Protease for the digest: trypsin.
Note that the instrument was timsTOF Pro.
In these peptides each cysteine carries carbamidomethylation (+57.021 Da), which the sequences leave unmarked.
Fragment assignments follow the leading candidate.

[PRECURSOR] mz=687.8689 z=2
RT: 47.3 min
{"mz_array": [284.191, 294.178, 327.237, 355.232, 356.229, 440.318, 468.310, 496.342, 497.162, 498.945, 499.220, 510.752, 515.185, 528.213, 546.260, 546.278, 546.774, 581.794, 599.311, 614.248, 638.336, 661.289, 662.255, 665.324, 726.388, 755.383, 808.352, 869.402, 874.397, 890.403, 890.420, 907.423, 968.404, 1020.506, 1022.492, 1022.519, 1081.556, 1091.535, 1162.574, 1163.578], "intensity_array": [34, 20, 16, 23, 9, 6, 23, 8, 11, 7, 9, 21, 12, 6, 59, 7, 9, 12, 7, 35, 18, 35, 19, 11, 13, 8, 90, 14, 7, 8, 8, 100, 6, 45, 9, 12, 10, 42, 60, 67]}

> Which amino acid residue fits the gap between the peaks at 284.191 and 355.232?
Here the gap is 71.041, a match for alanine (A) with its residue mass of 71.037.

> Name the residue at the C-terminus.
That is lysine (K).

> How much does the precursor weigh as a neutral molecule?
Evaluating 2 × (m/z − 1.00728) gives 1373.723 Da.

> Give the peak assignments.
294.178 y2, 546.260 y4, 661.289 y5, 808.352 y6, 907.423 y7, 1020.506 y8, 510.752 y8 2+, 1091.535 y9, 546.278 y9 2+, 1162.574 y10, 581.794 y10 2+, 638.336 y11 2+, 284.191 b3, 355.232 b4, 468.310 b5, 1081.556 b10, 890.403 y7-NH3, 327.237 a4, 440.318 a5, 515.185 internal FDHD, 1163.578 y10 M+1

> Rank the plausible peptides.
VLAAIVFDHDFK
How sure: very high, 99%

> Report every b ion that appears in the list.
b3, b4, b5 and b10.